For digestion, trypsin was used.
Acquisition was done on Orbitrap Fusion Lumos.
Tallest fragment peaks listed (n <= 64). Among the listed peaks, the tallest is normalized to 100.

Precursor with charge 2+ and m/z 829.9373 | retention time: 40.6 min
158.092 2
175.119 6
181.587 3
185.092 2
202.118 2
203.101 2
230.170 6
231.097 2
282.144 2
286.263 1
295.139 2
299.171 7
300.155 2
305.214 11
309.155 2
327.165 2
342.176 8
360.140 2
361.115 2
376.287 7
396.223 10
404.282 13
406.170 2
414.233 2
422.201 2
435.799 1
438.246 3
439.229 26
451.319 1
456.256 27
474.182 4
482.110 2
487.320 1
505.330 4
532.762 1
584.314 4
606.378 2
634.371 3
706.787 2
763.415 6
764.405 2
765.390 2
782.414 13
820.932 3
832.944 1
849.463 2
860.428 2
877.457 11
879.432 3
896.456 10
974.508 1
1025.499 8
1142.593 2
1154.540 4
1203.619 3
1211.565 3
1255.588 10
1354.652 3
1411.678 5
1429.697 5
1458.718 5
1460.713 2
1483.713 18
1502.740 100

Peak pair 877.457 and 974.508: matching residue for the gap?
The residue mass of proline (P) is 97.053, which matches the gap of 97.051.

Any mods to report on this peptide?
Yes. Mods: a TMTpro tag on the N-terminus.

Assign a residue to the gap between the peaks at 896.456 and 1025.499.
A difference of 129.043 is observed; it matches glutamate (E), residue mass 129.043.

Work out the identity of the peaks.
175.12 y1 +R; 456.26 y4 +PPS; 584.31 y5 +Q; 782.41 y7 +PT; 896.46 y8 +N; 1025.50 y9 +E; 1154.54 y10 +E; 1255.59 y11 +T; 404.28 b1 +(tmtpro)-V; 505.33 b2 +T; 634.37 b3 +E; 763.42 b4 +E; 877.46 b5 +N; 974.51 b6 +P; 1203.62 b8 +TQ; 158.09 y1-NH3; 342.18 y3-NH3; 438.25 y4-H2O; 439.23 y4-NH3; 764.41 y7-H2O; 765.39 y7-NH3; 879.43 y8-NH3; 487.32 b2-H2O; 860.43 b5-NH3; 376.29 a1; 606.38 a3; 849.46 a5; 820.93 parent-H2O^2; 185.09 PS internal; 203.10 TE-CO internal; 231.10 TE internal; 282.14 PPS internal; 309.16 PTQ-H2O internal; 327.17 PTQ internal; 360.14 TEE internal; 474.18 TEEN internal; 305.21 whole tag

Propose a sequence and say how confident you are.
  (tmtpro)-VTEENPTQPPSR, very high, 99%

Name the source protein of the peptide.
Protein disulfide isomerase Creld2 (Creld2, Q9CYA0), residues 336 to 347.

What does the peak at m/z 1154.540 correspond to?
The annotation at m/z 1154.540 is y10, which stands for the last 10 residues (EENPTQPPSR), charge 1+.

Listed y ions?
y1, y4, y5, y7, y8, y9, y10 and y11.